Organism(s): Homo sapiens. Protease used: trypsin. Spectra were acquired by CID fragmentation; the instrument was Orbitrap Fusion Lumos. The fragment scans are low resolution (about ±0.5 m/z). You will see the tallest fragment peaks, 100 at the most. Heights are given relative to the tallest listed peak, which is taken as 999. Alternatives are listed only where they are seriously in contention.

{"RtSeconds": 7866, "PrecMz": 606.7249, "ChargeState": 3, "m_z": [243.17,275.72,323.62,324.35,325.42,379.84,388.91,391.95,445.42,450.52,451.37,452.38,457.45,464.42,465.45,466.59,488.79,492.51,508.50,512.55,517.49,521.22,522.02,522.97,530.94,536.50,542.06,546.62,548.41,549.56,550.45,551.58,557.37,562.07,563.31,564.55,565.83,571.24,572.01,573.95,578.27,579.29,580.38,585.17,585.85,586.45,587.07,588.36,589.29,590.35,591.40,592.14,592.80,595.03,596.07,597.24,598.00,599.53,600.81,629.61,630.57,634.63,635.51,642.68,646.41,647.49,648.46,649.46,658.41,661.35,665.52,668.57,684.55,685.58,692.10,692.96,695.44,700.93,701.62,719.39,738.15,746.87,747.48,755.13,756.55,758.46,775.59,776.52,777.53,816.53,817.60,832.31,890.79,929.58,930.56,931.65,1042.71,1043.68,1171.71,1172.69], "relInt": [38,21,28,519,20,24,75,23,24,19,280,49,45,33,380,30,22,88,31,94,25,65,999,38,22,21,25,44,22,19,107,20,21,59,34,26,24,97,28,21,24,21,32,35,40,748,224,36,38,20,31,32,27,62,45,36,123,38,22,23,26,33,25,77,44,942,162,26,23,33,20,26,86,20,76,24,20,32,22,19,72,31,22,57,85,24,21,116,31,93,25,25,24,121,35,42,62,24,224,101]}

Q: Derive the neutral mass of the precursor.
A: 1817.153 Da, obtained as 3 × (m/z − 1.00728).

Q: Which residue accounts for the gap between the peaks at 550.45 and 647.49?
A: Between the peaks lies a gap of 97.04, matching proline (P), for which the residue mass is 97.05.

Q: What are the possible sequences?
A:
  [TMTpro]-LVLADLLEPVK[TMTpro] | very strong, 99%

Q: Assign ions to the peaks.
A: 324.35 is y3++; 451.37 is y1+; 452.38 is y1+ isotope; 465.45 is b6++; 517.49 is b2+; 522.02 is b7++; 550.45 is y2+; 551.58 is y2+ isotope; 586.45 is b8++; 630.57 is b3+; 647.49 is y3+; 648.46 is y3+ isotope; 684.55 is b10++; 700.93 is y10++; 758.46 is y4-H2O+; 776.52 is y4+; 777.53 is y4+ isotope; 816.53 is b5+; 817.60 is b5+ isotope; 929.58 is b6+; 930.56 is b6+ isotope; 1042.71 is b7+; 1043.68 is b7+ isotope; 1171.71 is b8+; 1172.69 is b8+ isotope

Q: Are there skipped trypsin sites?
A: Missed cleavages: none.

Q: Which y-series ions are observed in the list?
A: y1, y2, y3, y4 and y10.

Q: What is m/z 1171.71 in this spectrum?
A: The identity of the m/z 1171.71 peak is b8+: the first 8 residues (LVLADLLE), charge 1+.